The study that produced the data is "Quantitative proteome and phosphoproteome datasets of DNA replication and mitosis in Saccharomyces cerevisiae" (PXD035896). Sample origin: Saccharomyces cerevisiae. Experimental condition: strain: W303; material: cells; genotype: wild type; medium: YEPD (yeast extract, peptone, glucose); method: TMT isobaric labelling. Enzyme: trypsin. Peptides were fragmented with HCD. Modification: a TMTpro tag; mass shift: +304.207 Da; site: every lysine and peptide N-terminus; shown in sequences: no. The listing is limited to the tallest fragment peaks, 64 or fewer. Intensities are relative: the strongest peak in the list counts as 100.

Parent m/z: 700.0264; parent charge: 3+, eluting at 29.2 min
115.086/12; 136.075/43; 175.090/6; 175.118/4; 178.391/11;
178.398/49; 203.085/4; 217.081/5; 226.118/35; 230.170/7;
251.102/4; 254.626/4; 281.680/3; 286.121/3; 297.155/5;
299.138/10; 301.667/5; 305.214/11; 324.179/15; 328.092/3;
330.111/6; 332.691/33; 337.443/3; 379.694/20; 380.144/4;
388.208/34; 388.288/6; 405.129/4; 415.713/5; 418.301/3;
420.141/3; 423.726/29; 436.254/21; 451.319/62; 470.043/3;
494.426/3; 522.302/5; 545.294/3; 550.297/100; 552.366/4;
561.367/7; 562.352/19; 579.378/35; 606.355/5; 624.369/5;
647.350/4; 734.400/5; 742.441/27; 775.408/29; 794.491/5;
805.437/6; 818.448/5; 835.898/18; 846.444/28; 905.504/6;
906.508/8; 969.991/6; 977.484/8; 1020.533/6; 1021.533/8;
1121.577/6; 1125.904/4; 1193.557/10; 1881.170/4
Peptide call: MNPQAMTDYYQK
Estimated confidence: confident, 99%
PTMs: only the fixed ones
Chemical formula: C80[13C]14H146N18[15N]4O27S2
Calculated monoisotopic mass: 2097.0520 Da
Matched intensity: 57%
Bond coverage: 11 of 11
Protein match: Nuclear polyadenylated RNA-binding protein 4 (HRP1, Q99383)
Protein's organism: Saccharomyces cerevisiae
Precursor neutral mass: 2097.057 Da
Termini: one end was not made by the enzyme
Order taken from the database: none
Fragment assignments: 136.075 = Y immonium; 175.090 = int(AM-CO); 203.085 = int(AM); 217.081 = int(TD); 226.118 = int(PQ); 281.680 = y2-NH3++; 297.155 = int(PQA); 305.214 = whole tag; 380.144 = int(TDY); 436.254 = b1; 451.319 = y1; 522.302 = a2; 550.297 = b2; 561.367 = y2-H2O; 562.352 = y2-NH3; 579.378 = y2; 647.350 = b3; 742.441 = y3; 775.408 = b4; 818.448 = a5; 846.444 = b5; 905.504 = y4; 977.484 = b6; 1020.533 = y5; 1121.577 = y6; 1193.557 = b8